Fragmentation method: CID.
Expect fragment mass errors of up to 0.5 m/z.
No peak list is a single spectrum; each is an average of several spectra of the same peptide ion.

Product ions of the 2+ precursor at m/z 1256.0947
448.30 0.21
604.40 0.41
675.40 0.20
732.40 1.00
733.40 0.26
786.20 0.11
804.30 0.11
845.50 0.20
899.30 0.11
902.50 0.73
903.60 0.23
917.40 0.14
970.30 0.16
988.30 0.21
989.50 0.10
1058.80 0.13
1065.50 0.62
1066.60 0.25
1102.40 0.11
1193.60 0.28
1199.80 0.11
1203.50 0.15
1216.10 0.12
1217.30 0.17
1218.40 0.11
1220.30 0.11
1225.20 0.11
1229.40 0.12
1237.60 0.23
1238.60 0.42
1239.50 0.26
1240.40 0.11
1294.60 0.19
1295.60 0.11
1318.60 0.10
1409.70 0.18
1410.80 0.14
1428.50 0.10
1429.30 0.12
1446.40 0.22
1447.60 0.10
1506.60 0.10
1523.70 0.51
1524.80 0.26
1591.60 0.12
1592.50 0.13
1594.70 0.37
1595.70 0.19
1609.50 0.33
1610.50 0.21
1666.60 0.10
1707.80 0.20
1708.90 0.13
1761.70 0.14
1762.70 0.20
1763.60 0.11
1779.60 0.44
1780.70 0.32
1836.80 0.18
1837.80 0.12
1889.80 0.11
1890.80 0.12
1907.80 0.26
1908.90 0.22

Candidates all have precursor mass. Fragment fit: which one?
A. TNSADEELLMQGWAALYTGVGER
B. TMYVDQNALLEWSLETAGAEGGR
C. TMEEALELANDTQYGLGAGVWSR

Option C, TMEEALELANDTQYGLGAGVWSR. Matching b and y ions: 0 for A, 1 for B and 25 for C.

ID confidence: 0.99
Annotation: 448.30 -> y3 | 604.40 -> y5 | 732.40 -> y7 | 845.50 -> y8 | 902.50 -> y9 | 1065.50 -> y10 | 1193.60 -> y11 | 1294.60 -> y12 | 1409.70 -> y13 | 1523.70 -> y14 | 1594.70 -> y15 | 1707.80 -> y16 | 804.30 -> b7 | 917.40 -> b8 | 988.30 -> b9 | 1102.40 -> b10 | 1217.30 -> b11 | 1318.60 -> b12 | 1446.40 -> b13 | 1609.50 -> b14 | 1666.60 -> b15 | 1779.60 -> b16 | 1907.80 -> b18 | 1506.60 -> y14-17 | 786.20 -> b7-18 | 899.30 -> b8-18 | 970.30 -> b9-18 | 1428.50 -> b13-18 | 1591.60 -> b14-18 | 1761.70 -> b16-18 | 1762.70 -> b16-17 | 1889.80 -> b18-18 | 675.40 -> y6 or b6 | 1836.80 -> y17 or b17 | 733.40 -> y7 M+1 | 903.60 -> y9 M+1 | 1066.60 -> y10 M+1 | 1218.40 -> b11 M+1 | 1295.60 -> y12 M+1 | 1410.80 -> y13 M+1 | 1447.60 -> b13 M+1 | 1524.80 -> y14 M+1 | 1592.50 -> b14-18 M+1 | 1595.70 -> y15 M+1 | 1610.50 -> b14 M+1 | 1708.90 -> y16 M+1 | 1763.60 -> b16-17 M+1 | 1780.70 -> b16 M+1 | 1908.90 -> b18 M+1